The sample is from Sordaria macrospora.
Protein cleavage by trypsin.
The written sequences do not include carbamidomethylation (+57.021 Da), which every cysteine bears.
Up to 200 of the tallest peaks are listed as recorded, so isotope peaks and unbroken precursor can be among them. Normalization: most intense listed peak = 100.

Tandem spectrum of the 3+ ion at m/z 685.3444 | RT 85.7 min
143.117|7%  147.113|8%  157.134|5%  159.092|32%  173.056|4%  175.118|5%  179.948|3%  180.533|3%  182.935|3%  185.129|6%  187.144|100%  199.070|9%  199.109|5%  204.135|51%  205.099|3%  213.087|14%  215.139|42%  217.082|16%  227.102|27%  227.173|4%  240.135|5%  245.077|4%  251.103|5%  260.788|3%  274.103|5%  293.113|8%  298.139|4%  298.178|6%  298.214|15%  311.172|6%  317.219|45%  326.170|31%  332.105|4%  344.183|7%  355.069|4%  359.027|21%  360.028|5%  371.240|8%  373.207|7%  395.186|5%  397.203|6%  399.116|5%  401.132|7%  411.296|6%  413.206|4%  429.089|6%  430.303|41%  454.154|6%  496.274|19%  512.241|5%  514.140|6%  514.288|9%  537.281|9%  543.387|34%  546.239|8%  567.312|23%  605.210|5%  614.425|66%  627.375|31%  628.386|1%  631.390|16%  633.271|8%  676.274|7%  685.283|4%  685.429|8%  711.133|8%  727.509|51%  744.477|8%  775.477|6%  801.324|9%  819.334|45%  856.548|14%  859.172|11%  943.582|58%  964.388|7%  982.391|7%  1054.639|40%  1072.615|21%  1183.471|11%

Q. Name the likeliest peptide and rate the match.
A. TIESDSADYESELAIIIGK
Confidence: 0.99
Not ruled out: n/a

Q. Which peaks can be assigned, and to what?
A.
147.113 → y1
157.134 → LA-CO internal
185.129 → LA internal
187.144 → a2
199.070 → ES-H2O internal
204.135 → y2
215.139 → b2
217.082 → ES internal
227.173 → II internal
274.103 → DSA internal
293.113 → YE internal
298.214 → LAI internal
317.219 → y3
326.170 → b3-H2O
344.183 → b3
411.296 → LAII internal
413.206 → b4-H2O
430.303 → y4
543.387 → y5
546.239 → b5
614.425 → y6
633.271 → b6
727.509 → y7
801.324 → b8-H2O
819.334 → b8
856.548 → y8
943.582 → y9
964.388 → b9-H2O
982.391 → b9
1072.615 → y10

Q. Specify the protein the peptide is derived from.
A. Fumarylacetoacetase-like C-terminal domain-containing protein (SMACR_01852, A0A8S9A0D3), residues 124 to 142.

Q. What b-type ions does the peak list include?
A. b2, b3, b5, b6, b8 and b9.

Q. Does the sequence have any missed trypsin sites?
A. No.

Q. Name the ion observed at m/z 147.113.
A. The ion observed at m/z 147.113 is y1. It represents the last residue (K), charge 1+.